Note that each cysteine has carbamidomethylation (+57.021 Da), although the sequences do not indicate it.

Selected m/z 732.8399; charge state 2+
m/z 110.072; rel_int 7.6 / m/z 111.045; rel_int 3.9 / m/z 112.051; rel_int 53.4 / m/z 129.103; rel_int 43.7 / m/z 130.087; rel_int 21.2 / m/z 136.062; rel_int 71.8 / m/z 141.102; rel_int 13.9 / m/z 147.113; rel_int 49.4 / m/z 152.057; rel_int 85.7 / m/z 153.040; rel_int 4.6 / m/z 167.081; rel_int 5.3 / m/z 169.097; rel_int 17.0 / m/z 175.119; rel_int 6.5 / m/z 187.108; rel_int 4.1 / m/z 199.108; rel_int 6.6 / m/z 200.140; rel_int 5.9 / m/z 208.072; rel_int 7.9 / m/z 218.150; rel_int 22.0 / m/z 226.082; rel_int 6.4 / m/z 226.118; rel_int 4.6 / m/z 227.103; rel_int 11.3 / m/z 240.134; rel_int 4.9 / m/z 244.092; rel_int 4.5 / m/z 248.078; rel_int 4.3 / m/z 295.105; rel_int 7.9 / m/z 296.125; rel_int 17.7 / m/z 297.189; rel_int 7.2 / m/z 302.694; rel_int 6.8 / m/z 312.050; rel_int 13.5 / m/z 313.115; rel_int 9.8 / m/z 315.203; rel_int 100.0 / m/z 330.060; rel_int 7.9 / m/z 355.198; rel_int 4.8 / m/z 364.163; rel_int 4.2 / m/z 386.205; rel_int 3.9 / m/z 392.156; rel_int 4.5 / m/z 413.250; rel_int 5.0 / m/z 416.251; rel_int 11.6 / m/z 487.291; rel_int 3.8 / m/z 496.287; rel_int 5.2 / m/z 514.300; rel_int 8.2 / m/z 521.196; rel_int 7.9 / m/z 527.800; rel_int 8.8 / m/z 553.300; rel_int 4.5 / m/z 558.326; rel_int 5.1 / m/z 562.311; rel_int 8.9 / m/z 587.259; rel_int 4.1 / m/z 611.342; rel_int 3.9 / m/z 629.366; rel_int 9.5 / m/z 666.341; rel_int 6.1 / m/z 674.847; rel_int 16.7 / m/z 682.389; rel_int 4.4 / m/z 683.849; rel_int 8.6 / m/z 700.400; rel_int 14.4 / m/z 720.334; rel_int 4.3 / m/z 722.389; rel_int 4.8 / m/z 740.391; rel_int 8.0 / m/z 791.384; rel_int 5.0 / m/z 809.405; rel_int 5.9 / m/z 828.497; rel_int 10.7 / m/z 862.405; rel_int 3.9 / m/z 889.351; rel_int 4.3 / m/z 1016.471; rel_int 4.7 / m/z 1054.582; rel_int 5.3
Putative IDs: {"ENS(ph)PEKAAAATPAK": 0.99}
Modifications: phosphorylation on S3
Formula: C58H98N17O25P
Calculated mass: 1463.6657 Da
Error: -0.3 ppm
Share of listed intensity explained: 43%
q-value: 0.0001
Protein match: U3 snoRNA associated (NCU07551, Q7S2Z8)
Observed mass: 1463.665 Da
Stretches of unproven order: E1-N2, P4-E5
Peak labels: 147.113 -> y1, 218.150 -> y2, 315.203 -> y3, 416.251 -> y4, 487.291 -> y5, 558.326 -> y6, 629.366 -> y7, 700.400 -> y8, 828.497 -> y9, 1054.582 -> y11, 527.800 -> y11(2+), 244.092 -> b2, 129.103 -> y1-H2O, 130.087 -> y1-NH3, 200.140 -> y2-H2O, 682.389 -> y8-H2O, 562.311 -> y12-H3PO4(2+), 226.082 -> b2-H2O, 313.115 -> b3-H3PO4, 889.351 -> b8-H2O, 683.849 -> parent-H3PO4(2+), 355.198 -> internal PEK

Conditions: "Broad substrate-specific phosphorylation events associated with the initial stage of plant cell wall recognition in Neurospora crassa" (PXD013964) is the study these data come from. Biological source: Neurospora crassa. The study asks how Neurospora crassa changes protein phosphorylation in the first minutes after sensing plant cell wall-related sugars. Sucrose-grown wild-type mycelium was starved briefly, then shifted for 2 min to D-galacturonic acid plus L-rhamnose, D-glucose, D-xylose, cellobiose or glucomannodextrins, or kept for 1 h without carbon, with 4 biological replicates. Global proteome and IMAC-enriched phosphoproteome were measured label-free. Digestion protease: trypsin. Acquired on Q Exactive.